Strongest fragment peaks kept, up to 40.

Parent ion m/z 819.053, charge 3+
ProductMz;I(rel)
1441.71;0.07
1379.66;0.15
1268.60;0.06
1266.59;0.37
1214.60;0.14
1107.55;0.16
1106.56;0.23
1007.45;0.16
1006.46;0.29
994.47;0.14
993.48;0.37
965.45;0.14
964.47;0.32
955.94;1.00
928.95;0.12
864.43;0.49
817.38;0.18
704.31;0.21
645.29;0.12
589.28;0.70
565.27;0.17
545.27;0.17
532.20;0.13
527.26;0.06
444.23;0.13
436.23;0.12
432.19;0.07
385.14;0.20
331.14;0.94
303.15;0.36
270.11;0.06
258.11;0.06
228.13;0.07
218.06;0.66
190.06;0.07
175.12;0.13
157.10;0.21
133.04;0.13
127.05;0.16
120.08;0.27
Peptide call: C[+57.0215]GILTPGDDFLC[+57.0215]LEGKEFN[+0.9840]RL
Conf.: 90%
Theoretical neutral mass: 2454.1559 Da; Bond coverage: 7 of 20; Observed mass: 2454.137 Da; Stretches of unproven order: C1-G2, P6-L11, E14-L21
Labelled peaks: {"120.08": "imm(F)", "133.04": "a1", "190.06": "a2", "218.06": "b2", "270.11": "int(PGD)", "303.15": "a3", "331.14": "b3", "385.14": "int(PGDD)", "444.23": "b4", "527.26": "b5-H2O", "532.20": "int(PGDDF)", "545.27": "b5", "645.29": "int(PGDDFL)", "955.94": "y16^2", "993.48": "y8", "1006.46": "y17^2", "1106.56": "y9", "1266.59": "y10"}

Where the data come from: Sample source (organism): Homo sapiens. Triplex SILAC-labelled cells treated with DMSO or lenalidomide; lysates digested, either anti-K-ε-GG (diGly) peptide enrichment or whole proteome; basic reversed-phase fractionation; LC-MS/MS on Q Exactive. Recorded for this sample: extract: diGly (K-epsilon-GG) ubiquitin remnant enrichment; method: triplex SILAC (light/medium/heavy), basic reversed-phase fractionation, Q Exactive; silac mix: light DMSO, medium lenalidomide 1 uM, heavy lenalidomide 10 uM; fraction: 7. MS2 fragmentation method: HCD.